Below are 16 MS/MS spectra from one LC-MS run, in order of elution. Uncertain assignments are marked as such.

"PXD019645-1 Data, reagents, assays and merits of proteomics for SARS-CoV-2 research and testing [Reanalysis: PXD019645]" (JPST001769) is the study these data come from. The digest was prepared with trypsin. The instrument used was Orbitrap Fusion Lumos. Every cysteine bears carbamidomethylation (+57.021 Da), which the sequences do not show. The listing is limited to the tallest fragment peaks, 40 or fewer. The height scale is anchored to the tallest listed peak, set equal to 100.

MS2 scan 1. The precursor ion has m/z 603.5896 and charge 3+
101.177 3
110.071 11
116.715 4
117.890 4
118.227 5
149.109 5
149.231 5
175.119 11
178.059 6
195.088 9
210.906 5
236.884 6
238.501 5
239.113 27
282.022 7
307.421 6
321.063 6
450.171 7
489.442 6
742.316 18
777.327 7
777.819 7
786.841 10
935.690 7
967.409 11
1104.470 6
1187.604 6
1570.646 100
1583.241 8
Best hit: THSGERPHACPECDR, probability 90%
Annotated peaks:
175.119,y(1)+
450.171,y(3)+
742.316,y(12)++
1570.646,y(13)+
239.113,b(2)+
777.327,y(13)-NH3++
110.071,immonium H

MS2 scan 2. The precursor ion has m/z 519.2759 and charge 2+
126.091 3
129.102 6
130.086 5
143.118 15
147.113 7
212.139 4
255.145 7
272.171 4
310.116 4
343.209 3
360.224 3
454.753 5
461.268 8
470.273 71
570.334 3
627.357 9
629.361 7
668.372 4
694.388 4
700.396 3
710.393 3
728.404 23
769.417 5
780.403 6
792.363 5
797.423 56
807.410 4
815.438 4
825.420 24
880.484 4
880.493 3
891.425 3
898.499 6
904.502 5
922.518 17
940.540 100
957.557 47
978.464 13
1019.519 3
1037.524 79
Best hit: FVLCGTNVK, probability 90%
Annotated peaks:
147.113,y(1)+
461.268,y(4)+
360.224,b(3)+
792.363,b(7)+
891.425,b(8)+
129.102,y(1)-H2O+
130.086,y(1)-NH3+

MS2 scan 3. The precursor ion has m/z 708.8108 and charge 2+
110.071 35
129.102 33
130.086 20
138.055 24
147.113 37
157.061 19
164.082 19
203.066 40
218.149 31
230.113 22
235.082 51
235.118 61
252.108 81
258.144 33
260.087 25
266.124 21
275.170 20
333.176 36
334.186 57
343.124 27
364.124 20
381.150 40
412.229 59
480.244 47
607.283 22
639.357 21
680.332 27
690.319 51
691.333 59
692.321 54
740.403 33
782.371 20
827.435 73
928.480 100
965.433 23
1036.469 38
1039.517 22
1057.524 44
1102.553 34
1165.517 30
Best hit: NHEAGTSGCGIDAK, probability 90%
Annotated peaks:
147.113,y(1)+
218.149,y(2)+
333.176,y(3)+
965.433,y(10)+
1036.469,y(11)+
1165.517,y(12)+
252.108,b(2)+
381.150,b(3)+
129.102,y(1)-H2O+
130.086,y(1)-NH3+
235.082,b(2)-NH3+
364.124,b(3)-NH3+
230.113,int AGT
110.071,immonium H

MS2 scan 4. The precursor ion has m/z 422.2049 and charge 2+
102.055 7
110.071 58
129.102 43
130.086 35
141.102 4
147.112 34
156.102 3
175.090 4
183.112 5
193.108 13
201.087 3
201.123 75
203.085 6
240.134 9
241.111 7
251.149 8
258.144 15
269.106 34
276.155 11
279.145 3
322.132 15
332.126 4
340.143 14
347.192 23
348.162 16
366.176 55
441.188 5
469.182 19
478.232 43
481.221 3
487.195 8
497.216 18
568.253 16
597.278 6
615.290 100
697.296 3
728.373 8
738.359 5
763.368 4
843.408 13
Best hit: DLHMAEK, probability 99%
Annotated peaks:
147.112,y(1)+
276.155,y(2)+
347.192,y(3)+
478.232,y(4)+
615.290,y(5)+
728.373,y(6)+
366.176,b(3)+
497.216,b(4)+
568.253,b(5)+
697.296,b(6)+
129.102,y(1)-H2O+
130.086,y(1)-NH3+
258.144,y(2)-H2O+
597.278,y(5)-H2O+
348.162,b(3)-H2O+
340.143,b(6)-H2O++
201.123,a(2)+
175.090,int MA-CO
201.087,int AE
203.085,int MA
241.111,int HM-CO
251.149,int LH
269.106,int HM
332.126,int MAE
469.182,int HMAE
102.055,immonium E
110.071,immonium H

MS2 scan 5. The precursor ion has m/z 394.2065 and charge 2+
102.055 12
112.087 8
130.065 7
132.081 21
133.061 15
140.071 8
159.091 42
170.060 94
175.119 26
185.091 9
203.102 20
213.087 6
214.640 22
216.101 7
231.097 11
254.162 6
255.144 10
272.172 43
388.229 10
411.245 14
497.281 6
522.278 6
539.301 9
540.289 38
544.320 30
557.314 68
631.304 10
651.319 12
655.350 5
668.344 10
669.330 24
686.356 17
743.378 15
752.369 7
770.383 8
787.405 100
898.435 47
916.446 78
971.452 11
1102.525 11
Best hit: ENGSKPR, probability 90%
Annotated peaks:
175.119,y(1)+
272.172,y(2)+
544.320,y(5)+
254.162,y(2)-H2O+
255.144,y(2)-NH3+
102.055,a(1)+
216.101,a(2)+
787.405,precursor+
112.087,immonium R-NH3

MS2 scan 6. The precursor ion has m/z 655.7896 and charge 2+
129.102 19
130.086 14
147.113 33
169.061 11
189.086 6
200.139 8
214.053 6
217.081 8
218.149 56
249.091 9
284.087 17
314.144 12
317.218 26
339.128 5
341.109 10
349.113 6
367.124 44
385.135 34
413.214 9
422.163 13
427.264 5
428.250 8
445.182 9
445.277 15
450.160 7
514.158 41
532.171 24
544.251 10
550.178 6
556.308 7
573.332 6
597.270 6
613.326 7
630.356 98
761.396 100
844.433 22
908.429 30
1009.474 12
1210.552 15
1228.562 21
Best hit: EGDTM(ox)MGQQVAK, probability 99%
Annotated peaks:
147.113,y(1)+
218.149,y(2)+
317.218,y(3)+
445.277,y(4)+
573.332,y(5)+
630.356,y(6)+
761.396,y(7)+
908.429,y(8)+
1009.474,y(9)+
550.178,b(5)+
129.102,y(1)-H2O+
130.086,y(1)-NH3+
200.139,y(2)-H2O+
427.264,y(4)-H2O+
428.250,y(4)-NH3+
556.308,y(5)-NH3+
613.326,y(6)-NH3+
844.433,y(8)-CH4SO+
169.061,b(2)-H2O+
284.087,b(3)-H2O+
385.135,b(4)-H2O+
532.171,b(5)-H2O+
189.086,int DT-CO
217.081,int DT
249.091,int TM(ox)
314.144,int GQQ
413.214,int GQQV
445.182,int MGQQ

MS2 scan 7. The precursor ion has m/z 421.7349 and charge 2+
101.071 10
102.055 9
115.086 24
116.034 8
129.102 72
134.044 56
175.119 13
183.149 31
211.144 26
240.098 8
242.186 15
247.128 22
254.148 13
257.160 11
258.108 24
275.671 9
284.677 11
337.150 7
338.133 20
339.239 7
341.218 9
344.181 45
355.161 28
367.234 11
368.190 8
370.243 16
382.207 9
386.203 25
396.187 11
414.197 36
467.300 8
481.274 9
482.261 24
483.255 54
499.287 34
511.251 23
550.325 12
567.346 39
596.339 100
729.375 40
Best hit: IKQEPLD, probability 50%; or LKQEPLD, probability 50%
I/L variants: identical fragment masses.
Annotated peaks, taking the likeliest candidate:
134.044,y(1)+
247.128,y(2)+
344.181,y(3)+
729.375,y(6)+
242.186,b(2)+
370.243,b(3)+
499.287,b(4)+
596.339,b(5)+
116.034,y(1)-H2O+
481.274,b(4)-H2O+
482.261,b(4)-NH3+
337.150,int QEP-H2O
355.161,int QEP
368.190,int KQE-H2O
386.203,int KQE
483.255,int KQEP
101.071,immonium Q
102.055,immonium E

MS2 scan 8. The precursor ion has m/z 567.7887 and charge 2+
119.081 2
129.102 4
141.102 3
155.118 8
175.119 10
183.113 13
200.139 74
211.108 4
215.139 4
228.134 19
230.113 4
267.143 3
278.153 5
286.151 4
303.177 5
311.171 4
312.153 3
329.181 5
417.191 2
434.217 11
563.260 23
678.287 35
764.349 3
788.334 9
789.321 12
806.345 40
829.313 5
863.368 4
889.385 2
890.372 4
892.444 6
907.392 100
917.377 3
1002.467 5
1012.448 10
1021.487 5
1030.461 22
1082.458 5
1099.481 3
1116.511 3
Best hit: IEKEELDMK, probability 85%; or something else, probability 15%
Annotated peaks:
278.153,y(2)+
764.349,y(6)+
892.444,y(7)+
1021.487,y(8)+
129.102,y(1)-H2O+
215.139,a(2)+

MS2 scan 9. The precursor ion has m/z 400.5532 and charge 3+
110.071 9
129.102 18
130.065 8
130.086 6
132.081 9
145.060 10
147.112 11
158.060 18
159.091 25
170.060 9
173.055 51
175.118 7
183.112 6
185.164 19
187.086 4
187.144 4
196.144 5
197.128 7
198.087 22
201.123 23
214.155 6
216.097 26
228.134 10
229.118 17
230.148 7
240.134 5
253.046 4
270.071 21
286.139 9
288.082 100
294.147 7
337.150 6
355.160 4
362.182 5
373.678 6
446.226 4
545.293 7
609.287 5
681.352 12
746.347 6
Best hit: LVQIHVDTM(ox)K, probability 90%
Annotated peaks:
147.112,y(1)+
294.147,y(2)+
609.287,y(5)+
746.347,y(6)+
373.678,y(6)++
129.102,y(1)-H2O+
130.086,y(1)-NH3+
230.148,y(2)-CH4SO+
446.226,y(4)-CH4SO+
545.293,y(5)-CH4SO+
185.164,a(2)+
110.071,immonium H

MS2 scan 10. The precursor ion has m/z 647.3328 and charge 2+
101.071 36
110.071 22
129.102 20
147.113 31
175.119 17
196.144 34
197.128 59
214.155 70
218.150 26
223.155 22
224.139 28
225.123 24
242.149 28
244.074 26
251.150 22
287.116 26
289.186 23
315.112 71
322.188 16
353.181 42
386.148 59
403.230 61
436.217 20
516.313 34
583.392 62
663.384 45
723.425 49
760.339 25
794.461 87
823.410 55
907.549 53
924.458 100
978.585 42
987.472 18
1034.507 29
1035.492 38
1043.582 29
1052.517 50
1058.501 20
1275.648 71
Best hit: QLQTCFINAAK, probability 99%
Annotated peaks:
147.113,y(1)+
218.150,y(2)+
289.186,y(3)+
403.230,y(4)+
516.313,y(5)+
663.384,y(6)+
823.410,y(7)+
924.458,y(8)+
1052.517,y(9)+
242.149,b(2)+
129.102,y(1)-H2O+
1034.507,y(9)-H2O+
1035.492,y(9)-NH3+
224.139,b(2)-H2O+
225.123,b(2)-NH3+
353.181,b(3)-NH3+
760.339,b(6)-H2O+
987.472,b(8)-H2O+
1058.501,b(9)-H2O+
101.071,a(1)+
214.155,a(2)+

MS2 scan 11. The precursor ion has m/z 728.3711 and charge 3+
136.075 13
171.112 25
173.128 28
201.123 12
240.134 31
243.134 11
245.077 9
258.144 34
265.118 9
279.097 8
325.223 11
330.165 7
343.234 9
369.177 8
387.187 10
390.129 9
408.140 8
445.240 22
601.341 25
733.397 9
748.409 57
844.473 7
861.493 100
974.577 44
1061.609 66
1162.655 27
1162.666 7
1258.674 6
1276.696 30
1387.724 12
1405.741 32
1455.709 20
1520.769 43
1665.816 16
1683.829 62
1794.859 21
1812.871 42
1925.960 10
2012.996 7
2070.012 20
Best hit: LGSLEYDENTSIIFRPNSK, probability 99%
Annotated peaks:
445.240,y(4)+
601.341,y(5)+
748.409,y(6)+
861.493,y(7)+
974.577,y(8)+
1061.609,y(9)+
1162.655,y(10)+
1276.696,y(11)+
1405.741,y(12)+
1520.769,y(13)+
1683.829,y(14)+
1812.871,y(15)+
1925.960,y(16)+
2012.996,y(17)+
2070.012,y(18)+
171.112,b(2)+
258.144,b(3)+
844.473,y(7)-NH3+
1387.724,y(12)-H2O+
1665.816,y(14)-H2O+
1794.859,y(15)-H2O+
240.134,b(3)-H2O+
173.128,int SL-CO
201.123,int SL
243.134,int LE
245.077,int DE
279.097,int YD
330.165,int SLE
387.187,int GSLE
390.129,int EYD-H2O
408.140,int EYD
136.075,immonium Y

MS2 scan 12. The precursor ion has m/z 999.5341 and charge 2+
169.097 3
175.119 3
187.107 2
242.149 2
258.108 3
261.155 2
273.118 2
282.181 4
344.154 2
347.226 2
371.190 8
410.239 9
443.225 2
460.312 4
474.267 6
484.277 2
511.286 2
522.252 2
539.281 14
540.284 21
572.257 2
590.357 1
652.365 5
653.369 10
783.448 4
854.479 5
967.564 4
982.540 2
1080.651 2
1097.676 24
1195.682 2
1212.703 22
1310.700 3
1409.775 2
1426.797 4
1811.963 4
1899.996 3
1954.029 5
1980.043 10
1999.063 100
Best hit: VSGQAEVDDILAAVRPTTR, probability 90%
Annotated peaks:
175.119,y(1)+
474.267,y(4)+
1097.676,y(10)+
1212.703,y(11)+
1426.797,y(13)+
1811.963,y(17)+
187.107,b(2)+
443.225,b(5)+
783.448,y(7)-NH3+
854.479,y(8)-NH3+
967.564,y(9)-NH3+
1080.651,y(10)-NH3+
1195.682,y(11)-NH3+
1310.700,y(12)-NH3+
1409.775,y(13)-NH3+
169.097,b(2)-H2O+
242.149,int AAV
273.118,int SGQ
344.154,int SGQA

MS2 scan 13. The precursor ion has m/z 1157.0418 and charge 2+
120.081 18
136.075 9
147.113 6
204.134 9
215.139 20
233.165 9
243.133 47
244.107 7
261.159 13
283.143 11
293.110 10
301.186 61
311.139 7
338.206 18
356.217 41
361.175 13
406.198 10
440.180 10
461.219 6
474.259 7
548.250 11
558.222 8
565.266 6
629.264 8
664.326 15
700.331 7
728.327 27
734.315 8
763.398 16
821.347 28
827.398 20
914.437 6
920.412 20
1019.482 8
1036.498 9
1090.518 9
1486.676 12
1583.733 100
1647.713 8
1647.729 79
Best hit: ELLFYPPSM(ox)EAVVSGESCPGK, probability 99%
Annotated peaks:
147.113,y(1)+
204.134,y(2)+
301.186,y(3)+
461.219,y(4)+
548.250,y(5)+
734.315,y(7)+
821.347,y(8)+
920.412,y(9)+
1019.482,y(10)+
1090.518,y(11)+
1647.729,y(16)+
243.133,b(2)+
356.217,b(3)+
763.398,b(6)+
1486.676,y(15)-CH4SO+
1583.733,y(16)-CH4SO+
338.206,b(3)-H2O+
215.139,a(2)+
233.165,int LF-CO
261.159,int LF
283.143,int FY-CO
311.139,int FY
558.222,int PPSM(ox)E
120.081,immonium F
136.075,immonium Y

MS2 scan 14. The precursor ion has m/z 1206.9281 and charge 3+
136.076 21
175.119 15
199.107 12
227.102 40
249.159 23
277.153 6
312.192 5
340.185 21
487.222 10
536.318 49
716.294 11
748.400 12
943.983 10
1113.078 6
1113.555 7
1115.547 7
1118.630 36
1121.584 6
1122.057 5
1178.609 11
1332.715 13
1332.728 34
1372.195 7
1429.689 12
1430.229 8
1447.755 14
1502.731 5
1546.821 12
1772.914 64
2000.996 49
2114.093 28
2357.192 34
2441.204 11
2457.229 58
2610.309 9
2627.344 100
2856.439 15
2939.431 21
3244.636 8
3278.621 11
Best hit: YLPEIM(ox)NDGLTNQINNPEVDVDITRPDTFIR, probability 99%
Annotated peaks:
175.119,y(1)+
536.318,y(4)+
748.400,y(6)+
1118.630,y(9)+
1332.728,y(11)+
1447.755,y(12)+
1546.821,y(13)+
1772.914,y(15)+
943.983,y(16)++
2000.996,y(17)+
2114.093,y(18)+
1121.584,y(19)++
1178.609,y(20)++
2457.229,y(21)+
2627.344,y(23)+
2856.439,y(25)+
277.153,b(2)+
2610.309,y(23)-NH3+
2939.431,y(26)-CH4SO+
3278.621,y(29)-CH4SO+
249.159,a(2)+
199.107,int PE-CO
227.102,int PE
340.185,int LPE
487.222,int PEIM(ox)
716.294,int PEIM(ox)ND
136.076,immonium Y

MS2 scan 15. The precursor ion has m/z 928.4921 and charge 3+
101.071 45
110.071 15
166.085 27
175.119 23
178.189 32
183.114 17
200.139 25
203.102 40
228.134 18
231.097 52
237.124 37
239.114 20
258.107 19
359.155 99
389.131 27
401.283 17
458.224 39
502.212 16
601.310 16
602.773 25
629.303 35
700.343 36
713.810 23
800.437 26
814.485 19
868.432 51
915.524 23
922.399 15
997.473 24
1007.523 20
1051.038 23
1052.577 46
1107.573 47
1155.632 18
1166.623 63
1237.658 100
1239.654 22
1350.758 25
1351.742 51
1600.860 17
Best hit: TEQVLLSDGEITFLANHTLNGEILR, probability 90%
Annotated peaks:
175.119,y(1)+
401.283,y(3)+
814.485,y(7)+
915.524,y(8)+
1052.577,y(9)+
1166.623,y(10)+
1237.658,y(11)+
1350.758,y(12)+
231.097,b(2)+
359.155,b(3)+
458.224,b(4)+
868.432,b(8)-H2O+
203.102,a(2)+
200.139,int QV-CO
228.134,int QV
239.114,int HT
258.107,int EQ
389.131,int SDGE
101.071,immonium Q
110.071,immonium H

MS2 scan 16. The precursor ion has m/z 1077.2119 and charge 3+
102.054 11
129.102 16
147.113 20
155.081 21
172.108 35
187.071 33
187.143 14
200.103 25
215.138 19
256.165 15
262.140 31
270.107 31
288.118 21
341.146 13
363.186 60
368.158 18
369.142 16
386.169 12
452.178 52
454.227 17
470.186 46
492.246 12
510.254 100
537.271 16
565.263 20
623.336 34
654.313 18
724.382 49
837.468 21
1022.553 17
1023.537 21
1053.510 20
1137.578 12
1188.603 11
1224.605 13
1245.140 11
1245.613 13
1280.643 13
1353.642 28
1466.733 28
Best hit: QAGETIAALTDITNLNHLESDGQITIFTDK, probability 90%
Annotated peaks:
147.113,y(1)+
262.140,y(2)+
363.186,y(3)+
510.254,y(4)+
623.336,y(5)+
724.382,y(6)+
837.468,y(7)+
1022.553,y(9)+
1137.578,y(10)+
1224.605,y(11)+
1353.642,y(12)+
1466.733,y(13)+
200.103,b(2)+
386.169,b(4)+
129.102,y(1)-H2O+
492.246,y(4)-H2O+
368.158,b(4)-H2O+
369.142,b(4)-NH3+
470.186,b(5)-NH3+
654.313,b(7)-NH3+
1053.510,b(11)-H2O+
172.108,a(2)+
187.071,int GE
187.143,int TI-CO
215.138,int TI
256.165,int IAA
270.107,int GET-H2O
288.118,int GET
102.054,immonium E